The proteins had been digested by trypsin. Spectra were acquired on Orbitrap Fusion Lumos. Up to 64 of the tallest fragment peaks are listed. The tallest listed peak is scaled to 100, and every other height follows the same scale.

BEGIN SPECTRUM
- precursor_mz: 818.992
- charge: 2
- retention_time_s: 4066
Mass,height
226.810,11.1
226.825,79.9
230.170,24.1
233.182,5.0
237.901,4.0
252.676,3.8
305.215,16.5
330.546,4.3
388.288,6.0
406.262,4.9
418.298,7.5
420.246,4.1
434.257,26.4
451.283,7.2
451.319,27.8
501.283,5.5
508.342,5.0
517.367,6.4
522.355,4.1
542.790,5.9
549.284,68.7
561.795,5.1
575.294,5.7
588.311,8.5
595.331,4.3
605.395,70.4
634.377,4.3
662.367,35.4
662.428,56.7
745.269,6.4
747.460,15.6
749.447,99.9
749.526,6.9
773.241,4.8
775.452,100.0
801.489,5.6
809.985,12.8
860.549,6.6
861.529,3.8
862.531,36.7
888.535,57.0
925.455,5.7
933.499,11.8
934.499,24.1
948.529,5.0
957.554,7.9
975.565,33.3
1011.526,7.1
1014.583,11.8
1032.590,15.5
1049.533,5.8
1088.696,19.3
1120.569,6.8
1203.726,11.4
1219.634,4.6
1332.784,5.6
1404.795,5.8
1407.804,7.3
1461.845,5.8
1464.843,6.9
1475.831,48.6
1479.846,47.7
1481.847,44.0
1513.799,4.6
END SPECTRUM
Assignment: [+304.2071]-EDLLISGPGK[+304.2071] 0.99
PTMs: a TMTpro tag on the N-terminus and a TMTpro tag on K10 | Chemical formula: C61[13C]14H127N13[15N]4O22 | Explained intensity: 56% | Bonds covered: 9 of 9 | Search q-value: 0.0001 | Neutral mass: 1635.969 Da | Order taken from the database: none
Ions assigned: 451.319: y1 +K[+304.2071], 508.342: y2 +G, 605.395: y3 +P, 749.447: y5 +SG, 862.531: y6 +I, 1088.696: y8 +LL, 1203.726: y9 +D, 434.257: b1 +[+304.2071]-E, 549.284: b2 +D, 662.367: b3 +L, 775.452: b4 +L, 888.535: b5 +I, 975.565: b6 +S, 1032.590: b7 +G, 957.554: b6-H2O, 1014.583: b7-H2O, 406.262: a1, 634.377: a3, 747.460: a4, 809.985: p-H2O^2+, 305.215: intact tag